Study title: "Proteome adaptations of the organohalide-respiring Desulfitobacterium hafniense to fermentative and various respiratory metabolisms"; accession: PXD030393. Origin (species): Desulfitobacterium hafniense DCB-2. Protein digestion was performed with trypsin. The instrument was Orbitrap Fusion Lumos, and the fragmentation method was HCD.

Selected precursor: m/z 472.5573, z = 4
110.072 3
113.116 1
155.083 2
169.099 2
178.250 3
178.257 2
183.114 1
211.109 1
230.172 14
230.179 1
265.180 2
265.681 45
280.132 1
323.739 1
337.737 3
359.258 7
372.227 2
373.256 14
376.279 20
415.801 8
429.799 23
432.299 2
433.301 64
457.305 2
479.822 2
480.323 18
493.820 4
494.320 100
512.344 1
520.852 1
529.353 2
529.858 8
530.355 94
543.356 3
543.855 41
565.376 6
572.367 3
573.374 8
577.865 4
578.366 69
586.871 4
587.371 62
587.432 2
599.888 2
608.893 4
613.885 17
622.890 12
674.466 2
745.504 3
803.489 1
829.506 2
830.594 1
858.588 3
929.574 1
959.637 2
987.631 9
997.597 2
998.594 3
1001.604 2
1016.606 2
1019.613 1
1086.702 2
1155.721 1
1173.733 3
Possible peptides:
1. [TMT6plex]-K[TMT6plex]SALEVSALPGK[TMT6plex]: high
Modified residues: a TMT 6/10/11-plex tag on the N-terminus, a TMT 6/10/11-plex tag on K1 and a TMT 6/10/11-plex tag on K12
Calculated monoisotopic mass: 1886.1809 Da
Intensity explained: 83%
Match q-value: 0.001
Protein: DNA gyrase subunit B (gyrB, B8FXX0)
Residues the ladder does not order: none
Ions assigned: b5^2 (494.320); y3 (530.355); b7-H2O^2 (578.366); y2 (433.301); b7^2 (587.371); y3^2 (265.681); b6^2 (543.855); b4^2 (429.799); y1 (376.279); b8-H2O^2 (613.885); intact tag (230.172); b3^2 (373.256); b8^2 (622.890); b5 (987.631); b3 (745.504); b2^2 (337.737); b4 (858.588); b7 (1173.733); a5 (959.637); b6 (1086.702); b2 (674.466); PG internal (155.083); b1 (587.432); b7-H2O (1155.721); y3-H2O (512.344); a4 (830.594)